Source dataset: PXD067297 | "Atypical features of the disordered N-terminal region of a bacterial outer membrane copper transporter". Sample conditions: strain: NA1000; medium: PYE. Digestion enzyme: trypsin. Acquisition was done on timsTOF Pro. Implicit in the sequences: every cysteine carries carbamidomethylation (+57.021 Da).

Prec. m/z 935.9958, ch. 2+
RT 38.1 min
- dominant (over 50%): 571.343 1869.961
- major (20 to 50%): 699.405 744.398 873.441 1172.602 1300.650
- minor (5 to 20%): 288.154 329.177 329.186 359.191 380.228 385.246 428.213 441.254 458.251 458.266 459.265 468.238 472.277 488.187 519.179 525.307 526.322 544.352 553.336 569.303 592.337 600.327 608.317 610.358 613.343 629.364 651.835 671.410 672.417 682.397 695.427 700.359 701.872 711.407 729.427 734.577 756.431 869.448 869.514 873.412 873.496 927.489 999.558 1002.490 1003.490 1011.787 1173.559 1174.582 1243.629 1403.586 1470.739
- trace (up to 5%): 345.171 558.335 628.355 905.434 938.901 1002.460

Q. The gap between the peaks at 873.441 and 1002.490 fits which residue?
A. The distance between the peaks is 129.049, which fits the residue mass of glutamate (E), 129.043.

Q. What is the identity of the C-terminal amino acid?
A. R, arginine.

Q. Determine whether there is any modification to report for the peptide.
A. None.

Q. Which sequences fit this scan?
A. SSLIAVGAGLEEPTSGQVR - 99%

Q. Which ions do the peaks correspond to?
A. b6 571.34, y8 873.44, b8 699.41, y13 1300.65, y11 1172.60, y7 744.40, b10 869.51, b6-H2O 553.34, b5 472.28, b9 756.43, y4 459.27, y12 1243.63, y4-H2O 441.25, prec-NH3 2+ 927.49, y9 M+1 1003.49, y14 2+ 700.36, y9 1002.49, internal-SLIA 385.25, b7-H2O 610.36, y15 1470.74, b3 288.15, a8 671.41, b7 628.36

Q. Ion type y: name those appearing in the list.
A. y4, y7, y8, y9, y11, y12, y13, y14 and y15.

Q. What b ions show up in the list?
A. b3, b5, b6, b7, b8, b9 and b10.

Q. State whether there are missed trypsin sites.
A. No.

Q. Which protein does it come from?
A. ABC transporter ATP-binding protein (CCNA_01835, A0A0H3CAF2), residues 54 to 72.